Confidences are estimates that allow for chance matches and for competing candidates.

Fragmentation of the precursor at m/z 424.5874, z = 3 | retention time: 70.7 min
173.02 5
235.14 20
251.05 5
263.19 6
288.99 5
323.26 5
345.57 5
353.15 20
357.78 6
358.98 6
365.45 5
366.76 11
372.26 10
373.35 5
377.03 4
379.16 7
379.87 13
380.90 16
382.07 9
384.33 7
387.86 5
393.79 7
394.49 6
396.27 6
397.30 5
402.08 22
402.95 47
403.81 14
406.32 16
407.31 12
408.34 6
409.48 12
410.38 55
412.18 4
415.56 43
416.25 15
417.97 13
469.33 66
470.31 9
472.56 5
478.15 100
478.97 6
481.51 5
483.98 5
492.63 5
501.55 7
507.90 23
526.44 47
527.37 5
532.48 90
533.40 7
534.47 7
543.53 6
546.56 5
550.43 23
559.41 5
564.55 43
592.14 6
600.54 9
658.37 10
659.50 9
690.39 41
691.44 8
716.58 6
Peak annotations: 372.26 is y3 | 469.33 is y4 | 235.14 is y4^2 | 365.45 is y6^2 | 507.90 is y8^2 | 564.55 is y9^2 | 690.39 is b5 | 402.08 is b6^2 | 470.31 is y4 iso1 | 691.44 is b5 iso1
Top hit: (+43.01)-TIERFLPPKK
Probability: 85%
Also possible: other 15%
Mods: carbamylation on the N-terminus
Formula: C59H98N16O15
Calculated mass: 1270.7398 Da
Mass error: +0.5 ppm
Explained intensity: 24%
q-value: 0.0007
From protein: Electron transfer flavoprotein subunit beta (etfB, P94550)
Taxon: Bacillus subtilis
Observed mass: 1270.740 Da

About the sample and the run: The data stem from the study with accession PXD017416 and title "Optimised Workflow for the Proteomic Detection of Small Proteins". Material from Bacillus subtilis subsp. subtilis str. 168 was analysed. Sample conditions: strain: 168 trp+; material: cells; extract: Lys-C digest; method: LTQ Orbitrap Elite, CID. The peptide ions were fragmented by CID. Expect fragment mass errors of up to 0.5 m/z.